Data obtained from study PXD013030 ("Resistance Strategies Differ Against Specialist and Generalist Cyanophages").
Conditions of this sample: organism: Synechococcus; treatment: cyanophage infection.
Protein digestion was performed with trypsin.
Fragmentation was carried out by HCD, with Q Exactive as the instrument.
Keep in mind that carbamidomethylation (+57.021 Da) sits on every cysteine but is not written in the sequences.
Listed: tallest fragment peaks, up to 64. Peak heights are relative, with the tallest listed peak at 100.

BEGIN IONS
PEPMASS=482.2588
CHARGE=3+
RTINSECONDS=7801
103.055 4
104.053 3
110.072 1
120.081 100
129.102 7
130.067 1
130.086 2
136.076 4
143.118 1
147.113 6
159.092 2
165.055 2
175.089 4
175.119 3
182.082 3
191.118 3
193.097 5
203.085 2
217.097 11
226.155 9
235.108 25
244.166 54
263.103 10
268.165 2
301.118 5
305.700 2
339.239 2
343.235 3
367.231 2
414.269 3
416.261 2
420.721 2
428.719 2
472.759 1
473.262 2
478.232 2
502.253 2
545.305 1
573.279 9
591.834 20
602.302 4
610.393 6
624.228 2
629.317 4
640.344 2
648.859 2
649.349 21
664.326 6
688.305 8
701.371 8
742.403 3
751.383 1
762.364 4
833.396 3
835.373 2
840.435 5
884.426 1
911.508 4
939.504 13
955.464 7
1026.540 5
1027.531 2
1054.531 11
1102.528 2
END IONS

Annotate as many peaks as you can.
120.081 = Imm-F; 129.102 = y1-18; 130.086 = y1-17; 147.113 = y1; 226.155 = y2-18; 235.108 = a2; 244.166 = y2; 263.103 = b2; 268.165 = PVA internal; 305.700 = y6^2; 343.235 = y3; 367.231 = PVAV internal; 414.269 = y4; 591.834 = y11^2; 610.393 = y6; 640.344 = y12-18^2; 649.349 = y12^2; 835.373 = b7; 1102.528 = b10

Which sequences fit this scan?
FDGFRPDPVAVPK, very strong, 99%